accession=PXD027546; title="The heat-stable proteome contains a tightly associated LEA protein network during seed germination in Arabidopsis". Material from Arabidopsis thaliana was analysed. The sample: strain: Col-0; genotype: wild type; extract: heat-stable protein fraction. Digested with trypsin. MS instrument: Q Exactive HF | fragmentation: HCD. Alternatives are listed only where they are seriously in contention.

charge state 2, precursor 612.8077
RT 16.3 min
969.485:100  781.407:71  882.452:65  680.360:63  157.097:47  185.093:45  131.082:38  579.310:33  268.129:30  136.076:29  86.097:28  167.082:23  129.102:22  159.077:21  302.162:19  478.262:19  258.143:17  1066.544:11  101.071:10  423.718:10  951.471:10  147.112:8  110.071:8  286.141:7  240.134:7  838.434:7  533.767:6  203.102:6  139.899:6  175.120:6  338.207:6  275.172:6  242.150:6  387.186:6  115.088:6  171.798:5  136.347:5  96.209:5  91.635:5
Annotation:
* 131.08 = a_2
* 157.10 = int(PS-28)
* 159.08 = b_2
* 167.08 = int(PS-18)
* 175.12 = y_1
* 185.09 = int(PS)
* 203.10 = int(TT)
* 268.13 = int(PST-18)
* 286.14 = int(PST)
* 387.19 = int(PSTT)
* 478.26 = y_4
* 533.77 = y_10^2+
* 579.31 = y_5
* 680.36 = y_6
* 781.41 = y_7
* 882.45 = y_8
* 951.47 = y_9-18
* 969.49 = y_9
* 1066.54 = y_10
Call: SAPSTTTTTTTR 0.99
Modified residues: none
Calculated mass: 1223.5994 Da
Error: +1.2 ppm
Matched intensity: 74%
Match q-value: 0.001
Precursor neutral mass: 1223.601 Da
Cleavage: one end was not made by the enzyme
Stretches of unproven order: S1-A2